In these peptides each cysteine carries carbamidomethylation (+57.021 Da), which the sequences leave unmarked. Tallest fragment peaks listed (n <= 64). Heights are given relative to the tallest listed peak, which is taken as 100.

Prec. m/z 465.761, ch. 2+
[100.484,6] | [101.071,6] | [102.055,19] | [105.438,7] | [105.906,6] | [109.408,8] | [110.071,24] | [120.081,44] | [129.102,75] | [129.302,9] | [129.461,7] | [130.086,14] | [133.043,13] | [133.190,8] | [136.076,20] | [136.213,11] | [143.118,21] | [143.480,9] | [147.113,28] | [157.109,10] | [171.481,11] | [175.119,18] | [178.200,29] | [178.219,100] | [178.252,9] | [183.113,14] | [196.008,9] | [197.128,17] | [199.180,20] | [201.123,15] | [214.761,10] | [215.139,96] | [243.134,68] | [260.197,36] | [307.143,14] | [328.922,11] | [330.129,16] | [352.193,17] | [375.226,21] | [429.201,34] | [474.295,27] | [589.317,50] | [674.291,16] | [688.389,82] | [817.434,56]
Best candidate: LEVDVDIK (very high, 99%)
Chemical formula: C41H71N9O15
Share of listed intensity explained: 54%
Cleavages seen: 7 of 7
Order not shown by the fragments: none
Fragment annotation: y1 at 147.113; y2 at 260.197; y3 at 375.226; y4 at 474.295; y5 at 589.317; y6 at 688.389; y7 at 817.434; b2 at 243.134; y1-H2O at 129.102; y1-NH3 at 130.086; a2 at 215.139; internal DVD at 330.129; internal VDVD at 429.201; Imm-E at 102.055

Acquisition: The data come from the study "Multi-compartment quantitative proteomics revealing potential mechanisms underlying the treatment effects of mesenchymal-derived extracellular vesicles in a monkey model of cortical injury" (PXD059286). Derived from Macaca mulatta. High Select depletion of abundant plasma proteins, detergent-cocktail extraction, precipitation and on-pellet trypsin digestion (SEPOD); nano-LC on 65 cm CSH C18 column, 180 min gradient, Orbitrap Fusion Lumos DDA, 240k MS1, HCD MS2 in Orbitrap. Sample details: material: depleted plasma; health: cortical injury of primary motor cortex; time: 14 days after injury (before second infusion). Protein cleavage by trypsin. These are HCD spectra acquired on Orbitrap Fusion Lumos.